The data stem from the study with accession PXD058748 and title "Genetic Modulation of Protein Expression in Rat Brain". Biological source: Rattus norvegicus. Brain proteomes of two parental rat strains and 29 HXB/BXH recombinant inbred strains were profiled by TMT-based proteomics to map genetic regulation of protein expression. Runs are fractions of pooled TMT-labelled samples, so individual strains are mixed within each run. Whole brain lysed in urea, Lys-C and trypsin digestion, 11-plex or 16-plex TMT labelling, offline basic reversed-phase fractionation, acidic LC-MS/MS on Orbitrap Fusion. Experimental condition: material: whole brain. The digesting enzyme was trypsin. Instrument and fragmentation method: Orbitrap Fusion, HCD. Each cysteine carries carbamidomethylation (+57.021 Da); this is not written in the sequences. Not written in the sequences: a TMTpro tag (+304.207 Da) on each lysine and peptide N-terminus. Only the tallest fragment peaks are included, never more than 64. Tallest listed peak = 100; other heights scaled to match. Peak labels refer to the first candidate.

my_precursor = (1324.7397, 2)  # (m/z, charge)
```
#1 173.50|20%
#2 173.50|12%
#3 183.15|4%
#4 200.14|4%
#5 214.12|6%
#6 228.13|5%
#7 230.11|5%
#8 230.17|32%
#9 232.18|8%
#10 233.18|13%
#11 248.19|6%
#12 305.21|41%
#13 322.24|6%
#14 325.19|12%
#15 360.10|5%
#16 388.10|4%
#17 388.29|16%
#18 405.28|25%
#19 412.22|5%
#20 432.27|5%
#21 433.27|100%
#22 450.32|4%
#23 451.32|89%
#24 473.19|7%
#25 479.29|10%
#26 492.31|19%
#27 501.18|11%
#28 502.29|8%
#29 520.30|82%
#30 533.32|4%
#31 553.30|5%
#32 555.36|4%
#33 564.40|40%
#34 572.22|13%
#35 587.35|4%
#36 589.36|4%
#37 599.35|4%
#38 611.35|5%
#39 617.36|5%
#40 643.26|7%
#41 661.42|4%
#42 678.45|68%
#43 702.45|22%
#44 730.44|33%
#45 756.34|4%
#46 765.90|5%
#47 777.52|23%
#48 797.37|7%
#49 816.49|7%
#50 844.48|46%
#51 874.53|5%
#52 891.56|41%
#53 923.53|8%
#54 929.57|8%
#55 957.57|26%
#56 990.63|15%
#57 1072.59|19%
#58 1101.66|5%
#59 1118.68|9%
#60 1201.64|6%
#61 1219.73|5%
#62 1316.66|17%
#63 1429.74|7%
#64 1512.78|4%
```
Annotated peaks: [(451.32, "y1 +K"), (564.40, "y2 +L"), (678.45, "y3 +N"), (777.52, "y4 +V"), (891.56, "y5 +N"), (990.63, "y6 +V"), (1118.68, "y7 +Q"), (1219.73, "y8 +T"), (433.27, "b1 +Q"), (520.30, "b2 +S"), (617.36, "b3 +P"), (730.44, "b4 +I"), (844.48, "b5 +N"), (957.57, "b6 +I"), (1072.59, "b7 +D"), (1201.64, "b8 +E"), (1316.66, "b9 +D"), (1429.74, "b10 +L"), (661.42, "y3-17"), (874.53, "y5-17"), (1101.66, "y7-17"), (502.29, "b2-18"), (599.35, "b3-18"), (1512.78, "b11-18"), (405.28, "a1"), (492.31, "a2"), (589.36, "a3"), (702.45, "a4"), (816.49, "a5"), (929.57, "a6"), (200.14, "int. IN-28"), (214.12, "int. VN"), (228.13, "int. IN"), (230.11, "int. TQ"), (325.19, "int. PIN"), (360.10, "int. DED"), (412.22, "int. SPIN"), (473.19, "int. IDED"), (553.30, "int. PINID"), (305.21, "whole tag")]
Candidates, best first:
  QSPINIDEDLTQVNVNLK, 99%
Modified residues: only the fixed ones; Molecular formula: C103[13C]14H196N26[15N]4O38; Calculated mass: 2647.4678 Da; Explained intensity: 80%; Taxon: Rattus norvegicus; Measured neutral mass: 2647.465 Da